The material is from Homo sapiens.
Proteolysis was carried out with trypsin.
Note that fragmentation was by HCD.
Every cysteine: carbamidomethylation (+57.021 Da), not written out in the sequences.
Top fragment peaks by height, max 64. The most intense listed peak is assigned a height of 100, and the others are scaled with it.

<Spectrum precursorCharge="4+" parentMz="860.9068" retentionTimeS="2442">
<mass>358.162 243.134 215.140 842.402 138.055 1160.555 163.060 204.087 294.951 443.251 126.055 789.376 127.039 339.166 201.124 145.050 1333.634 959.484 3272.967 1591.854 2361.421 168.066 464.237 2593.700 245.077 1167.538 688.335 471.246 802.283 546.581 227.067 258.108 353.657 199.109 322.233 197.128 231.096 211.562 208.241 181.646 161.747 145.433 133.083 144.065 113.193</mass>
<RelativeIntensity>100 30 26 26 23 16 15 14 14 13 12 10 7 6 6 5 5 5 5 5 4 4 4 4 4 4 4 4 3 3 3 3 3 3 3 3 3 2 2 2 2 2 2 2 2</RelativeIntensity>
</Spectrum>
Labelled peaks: y(4) (464.237), y(6) (688.335), y(7) (789.376), y(9) (959.484), y(11) (1160.555), b(2) (243.134), b(3) (358.162), b(4) (471.246), y(8)-18 (842.402), y(26)-18^2 (1333.634), a(2) (215.140), a(4) (443.251), int(PT) (199.109), int(TV) (201.124), int(ED-18) (227.067), int(TE) (231.096), int(ED) (245.077), int(QE) (258.108)
Leading candidate: IEDLPTSESTVHAQEQSPSATASNVATSHSTEK as its M+1 isotope (35%); alternatively IEDLPTSESTVHAQEQSPSATASN(deam)VATSHSTEK (30%); alternatively IEDLPTSESTVHAQ(deam)EQSPSATASNVATSHSTEK (15%); alternatively IEDLPTSESTVHAQEQ(deam)SPSATASNVATSHSTEK (15%)
Precursor neutral mass: 3439.598 Da (M+1 peak)